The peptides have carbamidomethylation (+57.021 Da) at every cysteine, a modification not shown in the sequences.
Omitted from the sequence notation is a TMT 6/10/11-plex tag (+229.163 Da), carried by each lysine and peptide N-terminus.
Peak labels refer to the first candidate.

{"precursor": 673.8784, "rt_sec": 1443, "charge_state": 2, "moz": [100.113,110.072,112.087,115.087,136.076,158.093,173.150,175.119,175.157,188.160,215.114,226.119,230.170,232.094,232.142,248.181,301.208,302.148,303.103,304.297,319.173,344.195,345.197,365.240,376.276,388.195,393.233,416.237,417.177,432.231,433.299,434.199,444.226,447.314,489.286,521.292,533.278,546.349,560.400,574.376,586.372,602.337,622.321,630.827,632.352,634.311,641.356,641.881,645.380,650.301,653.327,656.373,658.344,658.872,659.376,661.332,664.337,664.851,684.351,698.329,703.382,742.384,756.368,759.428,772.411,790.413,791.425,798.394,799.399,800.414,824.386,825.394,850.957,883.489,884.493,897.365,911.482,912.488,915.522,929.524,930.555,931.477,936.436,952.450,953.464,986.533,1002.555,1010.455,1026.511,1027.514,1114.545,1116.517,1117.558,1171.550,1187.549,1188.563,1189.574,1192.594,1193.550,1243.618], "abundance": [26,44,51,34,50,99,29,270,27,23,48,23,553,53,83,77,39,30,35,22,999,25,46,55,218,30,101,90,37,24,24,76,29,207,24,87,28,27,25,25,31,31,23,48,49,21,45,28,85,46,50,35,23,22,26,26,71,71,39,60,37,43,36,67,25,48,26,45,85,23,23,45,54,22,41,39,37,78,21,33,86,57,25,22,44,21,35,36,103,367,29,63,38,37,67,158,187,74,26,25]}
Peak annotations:
- y1, 175.119
- y9, 915.522
- y10, 1002.555
- b1, 345.197
- b2, 432.231
- b3, 533.278
- b4, 632.352
- b5, 703.382
- b6, 790.413
- b8, 986.533
- y1-NH3, 158.093
- y3-NH3, 344.195
- b6-H2O, 772.411
- Imm-R-NH3, 112.087
- whole tag, 230.170
Sequence: DSTVASPVSVR (highly likely, 90%)
Modifications: only the fixed ones
Formula: C54[13C]4H100N15[15N]O20
Mass error: +1.3 ppm
Backbone bonds with an ion: 8 of 10
Species: Rattus norvegicus

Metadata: The sample under study is from Rattus norvegicus. Experimental condition: material: adenohypophysis; multiplexed conditions: negative control and GnRH (gonadorelin) treated. Digestion protease: trypsin. Fragmentation: HCD; instrument: Q Exactive HF.